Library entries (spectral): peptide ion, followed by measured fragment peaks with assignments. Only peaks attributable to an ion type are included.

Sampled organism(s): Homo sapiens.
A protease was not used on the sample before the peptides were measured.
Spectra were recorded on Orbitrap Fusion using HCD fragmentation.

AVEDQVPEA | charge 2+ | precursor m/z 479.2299
(84.044,88) "immonium E-H2O"
(90.055,164) "y1+"
(101.071,86) "immonium Q"
(102.055,57) "immonium E"
(143.118,532) "a2+"
(171.113,237) "b2+"
(199.108,224) "internal-PE-CO"
(201.087,180) "y2-H2O+"
(219.098,64) "y2+"
(227.103,391) "internal-PE"
(229.118,40) "internal-VE"
(244.093,126) "internal-DQ"
(298.140,135) "y3-H2O+"
(300.156,54) "b3+"
(316.150,1000) "y3+"
(343.161,34) "internal-DQV"
(355.125,114) "internal-EDQ-H2O"
(373.135,113) "internal-EDQ"
(415.183,53) "b4+"
(415.219,93) "y4+"
(472.204,83) "internal-VEDQ"
(525.230,40) "b5-H2O+"
(543.241,207) "b5+"
(614.314,56) "a6+"
(624.298,56) "b6-H2O+"
(625.284,80) "b6-NH3+"
(642.309,599) "b6+"
(739.361,36) "b7+"
(787.346,44) "y7+"
(868.403,93) "b8+"
ID confidence: confident